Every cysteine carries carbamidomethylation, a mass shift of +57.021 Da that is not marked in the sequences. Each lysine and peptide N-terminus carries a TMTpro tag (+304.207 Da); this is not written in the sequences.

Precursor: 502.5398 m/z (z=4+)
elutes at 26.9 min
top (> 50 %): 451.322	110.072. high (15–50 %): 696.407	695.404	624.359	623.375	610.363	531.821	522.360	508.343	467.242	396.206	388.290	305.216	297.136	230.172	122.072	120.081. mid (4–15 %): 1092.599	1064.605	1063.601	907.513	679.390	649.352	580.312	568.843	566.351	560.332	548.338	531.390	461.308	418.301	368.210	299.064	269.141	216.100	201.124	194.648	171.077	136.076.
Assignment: ILYRPDGQHDGK 0.99
Molecular formula: C77[13C]14H145N21[15N]4O25; Monoisotopic mass: 2006.1195 Da; Precursor mass error: +5.3 ppm; Backbone bonds with an ion: 8 of 11; Measured neutral mass: 2006.130 Da
Marked peaks: 110.072: H immonium | 136.076: Y immonium | 305.216: cleaved tag | 418.301: b1 | 451.322: y1 | 508.343: y2 | 531.390: b2 | 531.821: b6++ | 560.332: b7++ | 623.375: y3 | 624.359: b8++

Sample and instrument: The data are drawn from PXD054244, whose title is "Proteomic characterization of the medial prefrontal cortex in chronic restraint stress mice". Species of origin: Mus musculus. The sample: material: medial prefrontal cortex. The proteins had been digested by trypsin. Instrument for these spectra: Orbitrap Fusion Lumos.